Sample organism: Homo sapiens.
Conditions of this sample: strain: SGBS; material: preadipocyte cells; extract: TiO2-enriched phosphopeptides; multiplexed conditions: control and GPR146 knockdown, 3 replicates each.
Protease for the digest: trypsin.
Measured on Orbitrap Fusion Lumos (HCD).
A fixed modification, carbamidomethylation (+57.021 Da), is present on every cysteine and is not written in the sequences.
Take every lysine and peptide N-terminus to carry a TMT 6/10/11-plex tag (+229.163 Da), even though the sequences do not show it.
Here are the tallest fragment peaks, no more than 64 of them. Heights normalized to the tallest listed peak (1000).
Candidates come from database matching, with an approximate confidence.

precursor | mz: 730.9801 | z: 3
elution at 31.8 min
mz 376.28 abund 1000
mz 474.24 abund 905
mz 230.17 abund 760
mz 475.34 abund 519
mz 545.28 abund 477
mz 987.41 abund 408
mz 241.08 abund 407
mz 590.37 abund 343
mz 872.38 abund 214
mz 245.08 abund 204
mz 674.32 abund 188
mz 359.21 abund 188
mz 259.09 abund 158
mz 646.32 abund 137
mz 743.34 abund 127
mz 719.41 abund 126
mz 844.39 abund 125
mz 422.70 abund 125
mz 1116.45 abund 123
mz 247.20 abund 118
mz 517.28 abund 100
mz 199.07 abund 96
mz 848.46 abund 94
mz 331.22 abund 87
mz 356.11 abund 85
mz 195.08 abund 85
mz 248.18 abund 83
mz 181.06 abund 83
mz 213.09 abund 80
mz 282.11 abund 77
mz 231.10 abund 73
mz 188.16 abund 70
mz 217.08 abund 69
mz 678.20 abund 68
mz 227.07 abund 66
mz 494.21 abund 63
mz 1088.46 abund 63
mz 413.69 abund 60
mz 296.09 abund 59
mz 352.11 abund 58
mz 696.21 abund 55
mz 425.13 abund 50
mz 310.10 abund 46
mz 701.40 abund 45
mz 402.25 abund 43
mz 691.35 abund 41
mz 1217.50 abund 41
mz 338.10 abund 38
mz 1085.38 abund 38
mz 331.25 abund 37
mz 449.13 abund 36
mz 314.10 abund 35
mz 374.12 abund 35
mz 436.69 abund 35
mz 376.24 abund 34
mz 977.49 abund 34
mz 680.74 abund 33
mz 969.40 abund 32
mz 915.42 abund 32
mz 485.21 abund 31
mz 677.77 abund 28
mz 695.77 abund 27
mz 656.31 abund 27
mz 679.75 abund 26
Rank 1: EDAES(+79.97)EDEEEEDVK 0.99
Formula: C80[13C]8H138N17[15N]2O43P
Calculated monoisotopic mass: 2189.9143 Da
Bonds covered: 11 of 13
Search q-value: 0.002
Observed mass: 2189.918 Da
Peptide ends: one end was not made by the enzyme
Order not shown by the fragments: S5-D7
Fragment ions:
ion	m/z
y1	376.28
y2	475.34
y3	590.37
y4	719.41
y5	848.46
y6	977.49
b1	359.21
b2	474.24
b3	545.28
b4	674.32
b7	1085.38
y4-H2O	701.40
b4-H2O	656.31
b5-H3PO4	743.34
b6-H3PO4	872.38
b7-H3PO4	987.41
b8-H3PO4	1116.45
a1	331.22
a3	517.28
a4	646.32
int(ED-CO)	217.08
int(ED-H2O)	227.07
int(EE-CO)	231.10
int(EE-H2O)	241.08
int(ED)	245.08
int(EE)	259.09
int(EDE-H2O)	356.11
int(EDE)	374.12
whole tag	230.17